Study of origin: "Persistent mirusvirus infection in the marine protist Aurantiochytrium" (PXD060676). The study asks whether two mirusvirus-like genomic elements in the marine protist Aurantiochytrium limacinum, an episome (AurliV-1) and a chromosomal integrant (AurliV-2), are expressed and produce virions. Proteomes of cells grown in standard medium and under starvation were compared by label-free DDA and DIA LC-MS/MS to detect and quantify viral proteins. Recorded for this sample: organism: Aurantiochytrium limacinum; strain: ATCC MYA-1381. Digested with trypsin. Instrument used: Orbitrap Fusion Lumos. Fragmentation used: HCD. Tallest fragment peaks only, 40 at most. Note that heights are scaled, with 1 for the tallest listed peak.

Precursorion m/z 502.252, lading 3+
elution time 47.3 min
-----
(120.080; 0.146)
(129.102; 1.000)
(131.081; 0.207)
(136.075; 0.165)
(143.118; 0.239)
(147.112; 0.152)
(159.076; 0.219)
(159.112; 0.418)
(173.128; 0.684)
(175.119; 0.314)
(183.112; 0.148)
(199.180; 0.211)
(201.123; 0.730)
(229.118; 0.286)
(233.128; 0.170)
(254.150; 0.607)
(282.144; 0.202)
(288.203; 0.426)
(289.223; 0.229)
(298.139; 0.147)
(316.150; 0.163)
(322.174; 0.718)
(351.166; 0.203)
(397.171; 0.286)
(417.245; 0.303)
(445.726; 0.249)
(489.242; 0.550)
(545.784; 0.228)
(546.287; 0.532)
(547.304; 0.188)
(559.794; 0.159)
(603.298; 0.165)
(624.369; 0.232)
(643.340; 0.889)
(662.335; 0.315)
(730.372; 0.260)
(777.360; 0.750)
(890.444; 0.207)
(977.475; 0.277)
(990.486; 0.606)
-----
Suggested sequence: EGLDLSLDEDEK(+14.02)K 70% or EGLDLSLDED(+14.02)EKK 10% or EGLDLSLDE(+14.02)DEKK 5% or EGLDLSLDEDE(+14.02)KK 5%
Labelled peaks for the leading candidate: 147.112: y1, 289.223: y2, 662.335: y5, 777.360: y6, 890.444: y7, 445.726: y7^2+, 977.475: y8, 489.242: y8^2+, 545.784: y9^2+, 603.298: y10^2+, 129.102: y1-H2O, 201.123: y3-NH3^2+, 282.144: b3-H2O, 397.171: b4-H2O, 159.076: a2, 298.139: int DLS-H2O, 316.150: int DLS